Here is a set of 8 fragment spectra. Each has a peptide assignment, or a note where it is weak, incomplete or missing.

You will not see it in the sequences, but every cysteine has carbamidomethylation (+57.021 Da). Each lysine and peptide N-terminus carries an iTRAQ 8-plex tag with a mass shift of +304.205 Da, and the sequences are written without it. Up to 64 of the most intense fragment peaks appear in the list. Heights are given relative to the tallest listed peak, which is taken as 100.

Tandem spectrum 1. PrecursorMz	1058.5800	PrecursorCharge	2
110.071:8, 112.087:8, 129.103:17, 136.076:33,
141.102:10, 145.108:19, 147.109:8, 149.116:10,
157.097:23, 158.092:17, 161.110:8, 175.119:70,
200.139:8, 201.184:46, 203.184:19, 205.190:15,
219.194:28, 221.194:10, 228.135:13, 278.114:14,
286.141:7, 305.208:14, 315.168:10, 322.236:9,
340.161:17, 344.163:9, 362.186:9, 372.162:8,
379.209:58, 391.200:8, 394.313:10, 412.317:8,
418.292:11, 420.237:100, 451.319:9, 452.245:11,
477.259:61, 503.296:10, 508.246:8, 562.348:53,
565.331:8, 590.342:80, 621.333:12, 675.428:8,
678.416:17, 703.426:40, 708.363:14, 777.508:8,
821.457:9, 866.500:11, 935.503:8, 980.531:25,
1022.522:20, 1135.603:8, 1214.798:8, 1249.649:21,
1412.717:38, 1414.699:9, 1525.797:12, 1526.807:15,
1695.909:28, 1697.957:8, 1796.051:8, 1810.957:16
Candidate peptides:
  DGLIYNISNLSLEGFR picked at isotope +1 (very strong)
Peaks accounted for: 112.087 (imm(R-NH3)); 136.076 (imm(Y)); 158.092 (y1-NH3+); 175.119 (y1+); 200.139 (int. NI-CO); 228.135 (int. NI); 278.114 (int. YN); 362.186 (y3-NH3+); 379.209 (y3+); 420.237 (b1+); 477.259 (b2+); 508.246 (y4+); 562.348 (a3+); 590.342 (b3+); 621.333 (y5+); 675.428 (a4+); 703.426 (b4+); 708.363 (y6+); 821.457 (y7+); 866.500 (b5+); 935.503 (y8+); 980.531 (b6+); 1022.522 (y9+); 1135.603 (y10+); 1249.649 (y11+); 1412.717 (y12+); 1525.797 (y13+); 1526.807 (y13+ 13C); 1695.909 (y15+)

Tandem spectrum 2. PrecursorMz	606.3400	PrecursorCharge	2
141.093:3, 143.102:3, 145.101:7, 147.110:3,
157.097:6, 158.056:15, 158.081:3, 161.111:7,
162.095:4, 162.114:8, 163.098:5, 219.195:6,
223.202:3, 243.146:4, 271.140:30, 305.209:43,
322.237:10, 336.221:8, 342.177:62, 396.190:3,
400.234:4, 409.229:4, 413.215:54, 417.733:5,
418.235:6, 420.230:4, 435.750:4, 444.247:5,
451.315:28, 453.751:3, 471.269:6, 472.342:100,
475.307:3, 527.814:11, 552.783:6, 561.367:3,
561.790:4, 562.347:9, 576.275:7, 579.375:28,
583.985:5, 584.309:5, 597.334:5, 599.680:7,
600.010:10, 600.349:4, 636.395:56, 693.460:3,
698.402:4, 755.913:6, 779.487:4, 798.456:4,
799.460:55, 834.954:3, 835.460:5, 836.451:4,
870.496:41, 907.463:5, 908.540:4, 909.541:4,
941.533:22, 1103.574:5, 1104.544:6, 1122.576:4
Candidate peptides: no peptide assigned

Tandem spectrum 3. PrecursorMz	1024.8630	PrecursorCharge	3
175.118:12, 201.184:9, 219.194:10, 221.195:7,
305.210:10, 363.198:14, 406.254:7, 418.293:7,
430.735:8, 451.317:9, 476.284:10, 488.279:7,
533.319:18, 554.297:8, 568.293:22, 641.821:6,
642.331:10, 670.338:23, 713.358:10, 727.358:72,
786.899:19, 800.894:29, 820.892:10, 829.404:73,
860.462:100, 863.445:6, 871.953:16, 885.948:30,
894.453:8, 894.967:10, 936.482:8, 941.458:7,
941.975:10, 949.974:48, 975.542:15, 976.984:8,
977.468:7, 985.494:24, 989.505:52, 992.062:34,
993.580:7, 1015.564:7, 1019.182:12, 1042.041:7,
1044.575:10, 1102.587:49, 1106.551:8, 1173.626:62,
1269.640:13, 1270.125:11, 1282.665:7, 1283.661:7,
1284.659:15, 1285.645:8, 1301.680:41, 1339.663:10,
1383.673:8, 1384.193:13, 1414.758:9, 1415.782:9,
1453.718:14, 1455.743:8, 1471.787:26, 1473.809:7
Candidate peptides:
  TRGNEICFGNFGLQALEPTWITSR picked at isotope +1 (very strong)
Peaks accounted for: 175.118 (y1+); 305.210 (tag ion); 363.198 (y3+); 406.254 (b1+); 430.735 (y7++); 476.284 (y4+); 488.279 (b6++); 568.293 (b7++); 641.821 (b8++); 642.331 (y11-H2O++); 670.338 (b9++); 727.358 (b10++); 800.894 (b11++); 820.892 (b12-NH3++); 829.404 (b12++); 860.462 (y7+); 885.948 (b13++); 941.458 (b14-NH3++); 949.974 (b14++); 975.542 (b6+); 976.984 (b15-NH3++); 985.494 (b15++); 989.505 (y8+); 1042.041 (b16++); 1102.587 (y9+); 1106.551 (b17++); 1173.626 (y10+); 1282.665 (b8+); 1283.661 (y11-H2O+); 1284.659 (y11-NH3+); 1301.680 (y11+); 1339.663 (b9+); 1414.758 (y12+); 1453.718 (b10+); 1471.787 (y13+)

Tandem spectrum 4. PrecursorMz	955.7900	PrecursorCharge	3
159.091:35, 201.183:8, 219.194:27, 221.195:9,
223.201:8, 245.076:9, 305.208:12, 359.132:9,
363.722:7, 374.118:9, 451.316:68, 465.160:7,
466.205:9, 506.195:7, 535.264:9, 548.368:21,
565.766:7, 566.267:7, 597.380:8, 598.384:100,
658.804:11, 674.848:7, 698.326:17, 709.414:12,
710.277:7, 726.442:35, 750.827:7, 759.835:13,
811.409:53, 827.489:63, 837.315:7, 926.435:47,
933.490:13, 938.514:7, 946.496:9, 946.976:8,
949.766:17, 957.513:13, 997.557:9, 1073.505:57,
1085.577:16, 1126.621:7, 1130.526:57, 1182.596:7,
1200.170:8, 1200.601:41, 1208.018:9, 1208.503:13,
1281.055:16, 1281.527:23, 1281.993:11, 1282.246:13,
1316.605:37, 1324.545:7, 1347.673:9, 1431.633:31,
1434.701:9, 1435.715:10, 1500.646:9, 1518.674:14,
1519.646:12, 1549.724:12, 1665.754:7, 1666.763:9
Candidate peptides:
  N[Deamidated]DYIDFGWDSFDEETQFK (strong)
Peaks accounted for: 159.091 (imm(W)); 245.076 (int. DE); 359.132 (int. GWD); 363.722 (y3++); 374.118 (int. DEE); 451.316 (y1+); 465.160 (int. DSFD); 535.264 (b2+); 598.384 (y2+); 698.326 (b3+); 709.414 (y3-NH3+); 726.442 (y3+); 811.409 (b4+); 827.489 (y4+); 926.435 (b5+); 938.514 (y5-H2O+); 1073.505 (b6+); 1085.577 (y6+); 1130.526 (b7+); 1182.596 (y7-H2O+); 1200.601 (y7+); 1316.605 (b8+); 1347.673 (y8+); 1431.633 (b9+); 1434.701 (y9+); 1435.715 (y9+ 13C); 1500.646 (b10-H2O+); 1518.674 (b10+); 1549.724 (y10+)

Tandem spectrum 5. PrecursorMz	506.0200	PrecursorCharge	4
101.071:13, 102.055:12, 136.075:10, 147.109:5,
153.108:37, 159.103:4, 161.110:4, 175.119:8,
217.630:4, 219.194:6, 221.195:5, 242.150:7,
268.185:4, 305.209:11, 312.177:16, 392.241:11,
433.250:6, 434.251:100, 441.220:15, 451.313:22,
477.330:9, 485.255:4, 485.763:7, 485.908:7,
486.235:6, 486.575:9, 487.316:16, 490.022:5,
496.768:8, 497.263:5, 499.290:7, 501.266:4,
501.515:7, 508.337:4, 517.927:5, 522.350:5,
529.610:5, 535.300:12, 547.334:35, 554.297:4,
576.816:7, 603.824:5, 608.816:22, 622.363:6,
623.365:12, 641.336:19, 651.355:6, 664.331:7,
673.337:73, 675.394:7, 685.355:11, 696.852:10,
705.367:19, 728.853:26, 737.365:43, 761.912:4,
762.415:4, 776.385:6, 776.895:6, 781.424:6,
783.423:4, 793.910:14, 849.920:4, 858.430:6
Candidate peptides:
  ELQEM[Oxidation]VRYPIEHR picked at isotope +1 (very strong)
Peaks accounted for: 101.071 (imm(Q)); 102.055 (imm(E)); 136.075 (imm(Y)); 175.119 (y1+); 242.150 (int. LQ); 305.209 (tag ion); 312.177 (y2+); 434.251 (b1+); 441.220 (y3+); 485.763 (y7++); 501.266 (prec-H2O++++); 501.515 (prec-NH3++++); 529.610 (y12+++); 535.300 (y8++); 547.334 (b2+); 554.297 (y4+); 576.816 (y9-CH4SO++); 603.824 (b7++); 608.816 (y9++); 641.336 (y10-CH4SO++); 651.355 (y5+); 664.331 (y10-H2O++); 673.337 (y10++); 675.394 (b3+); 685.355 (b8++); 705.367 (y11-CH4SO++); 728.853 (y11-NH3++); 737.365 (y11++); 761.912 (y12-CH4SO++); 762.415 (y12-CH4SO++ 13C); 781.424 (b10-H2O++); 793.910 (y12++)

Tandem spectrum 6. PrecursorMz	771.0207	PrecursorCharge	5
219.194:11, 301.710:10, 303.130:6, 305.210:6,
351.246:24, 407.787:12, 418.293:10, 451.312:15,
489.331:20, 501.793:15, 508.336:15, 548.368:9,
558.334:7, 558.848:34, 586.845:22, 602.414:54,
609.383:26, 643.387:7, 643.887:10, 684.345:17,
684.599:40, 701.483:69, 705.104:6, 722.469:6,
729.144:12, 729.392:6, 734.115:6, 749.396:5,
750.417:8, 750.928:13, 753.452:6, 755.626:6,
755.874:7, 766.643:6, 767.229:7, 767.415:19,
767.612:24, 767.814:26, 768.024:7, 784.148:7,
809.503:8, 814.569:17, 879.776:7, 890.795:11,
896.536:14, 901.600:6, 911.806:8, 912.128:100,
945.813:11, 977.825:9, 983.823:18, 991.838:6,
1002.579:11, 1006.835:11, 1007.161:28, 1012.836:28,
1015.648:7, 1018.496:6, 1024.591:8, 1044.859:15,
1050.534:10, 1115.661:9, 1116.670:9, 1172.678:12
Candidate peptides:
  LALVLSNTPFEDDRVGFGDWGEM[Oxidation]KPK picked at isotope +1 (strong)
  LALVLSNTPFEDDRVGFGDW[Oxidation]GEMKPK picked at isotope +1 (very weak)
Positional isomers that this scan does not fully resolve.
Peaks accounted for (best match): 303.130 (int. SNT); 305.210 (tag ion); 418.293 (b1+); 451.312 (y1+); 489.331 (b2+); 548.368 (y2+); 602.414 (b3+); 701.483 (b4+); 749.396 (y14+++); 750.417 (y7++); 767.415 (prec-NH3^5); 767.612 (prec-NH3^5 13C); 767.814 (prec-NH3^5 13C2); 814.569 (b5+); 879.776 (y17+++); 901.600 (b6+); 912.128 (y18+++); 945.813 (y19+++); 983.823 (y20+++); 1012.836 (y21+++); 1015.648 (b7+); 1050.534 (y22+++)

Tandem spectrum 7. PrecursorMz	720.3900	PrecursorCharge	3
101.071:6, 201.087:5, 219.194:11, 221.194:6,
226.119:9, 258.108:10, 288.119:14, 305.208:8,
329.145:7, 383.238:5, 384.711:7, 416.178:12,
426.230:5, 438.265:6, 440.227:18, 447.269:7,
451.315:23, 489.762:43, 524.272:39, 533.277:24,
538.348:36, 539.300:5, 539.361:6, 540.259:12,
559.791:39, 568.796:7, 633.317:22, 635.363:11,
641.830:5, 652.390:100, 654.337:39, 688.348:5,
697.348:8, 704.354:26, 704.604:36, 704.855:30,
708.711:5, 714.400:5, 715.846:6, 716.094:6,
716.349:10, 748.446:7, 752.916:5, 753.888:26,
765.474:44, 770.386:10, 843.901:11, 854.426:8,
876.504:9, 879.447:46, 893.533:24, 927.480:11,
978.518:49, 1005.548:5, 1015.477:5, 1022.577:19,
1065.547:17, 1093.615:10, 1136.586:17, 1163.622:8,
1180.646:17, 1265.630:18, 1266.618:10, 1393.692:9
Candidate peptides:
  SFDPQVSAEQLNSK picked at isotope +1 (very strong)
Peaks accounted for: 101.071 (imm(Q)); 201.087 (int. AE); 226.119 (int. PQ); 258.108 (int. EQ); 288.119 (int. SAE); 329.145 (int. AEQ); 383.238 (y4++); 416.178 (int. SAEQ); 438.265 (y5-H2O++); 447.269 (y5++); 451.315 (y1+); 538.348 (y2+); 635.363 (y3-NH3+); 652.390 (y3+); 654.337 (b3+); 748.446 (y4-NH3+); 752.916 (y11++); 765.474 (y4+); 876.504 (y5-NH3+); 879.447 (b5+); 893.533 (y5+); 978.518 (b6+); 1005.548 (y6-NH3+); 1022.577 (y6+); 1065.547 (b7+); 1093.615 (y7+); 1136.586 (b8+); 1163.622 (y8-NH3+); 1180.646 (y8+); 1265.630 (b9+); 1393.692 (b10+)

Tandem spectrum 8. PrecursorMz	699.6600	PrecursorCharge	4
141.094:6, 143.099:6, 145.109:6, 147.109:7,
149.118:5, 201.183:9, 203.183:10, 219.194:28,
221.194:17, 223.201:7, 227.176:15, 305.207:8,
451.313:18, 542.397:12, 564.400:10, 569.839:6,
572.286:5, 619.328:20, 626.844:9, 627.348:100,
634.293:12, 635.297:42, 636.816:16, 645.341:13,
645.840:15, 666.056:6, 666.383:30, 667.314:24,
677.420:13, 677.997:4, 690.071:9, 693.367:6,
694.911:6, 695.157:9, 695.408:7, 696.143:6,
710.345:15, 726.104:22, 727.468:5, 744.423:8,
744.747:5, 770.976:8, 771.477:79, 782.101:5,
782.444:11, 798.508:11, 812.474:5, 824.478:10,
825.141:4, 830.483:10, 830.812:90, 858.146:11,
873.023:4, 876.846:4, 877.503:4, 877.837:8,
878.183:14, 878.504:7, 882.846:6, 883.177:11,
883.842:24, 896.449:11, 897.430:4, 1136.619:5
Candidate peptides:
  GAADKSDPVKDAYLK picked at isotope +1 (very strong)
Peaks accounted for: 451.313 (y1+); 564.400 (y2+); 569.839 (b6++); 619.328 (b4+); 627.348 (b7++); 666.383 (b11+++); 690.071 (b12+++); 694.911 (prec-H2O++++); 695.157 (prec-NH3++++); 695.408 (prec-NH3++++ 13C); 726.104 (y11+++); 727.468 (y3+); 744.423 (b13+++); 771.477 (y8++); 782.101 (b14+++); 798.508 (y4+)

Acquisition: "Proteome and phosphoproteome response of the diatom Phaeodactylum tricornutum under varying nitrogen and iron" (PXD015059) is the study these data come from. This one is from Phaeodactylum tricornutum. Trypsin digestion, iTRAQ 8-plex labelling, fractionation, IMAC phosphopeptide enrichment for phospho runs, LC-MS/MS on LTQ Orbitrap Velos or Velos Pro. Proteolytic enzyme: trypsin. The data come from LTQ Orbitrap Velos.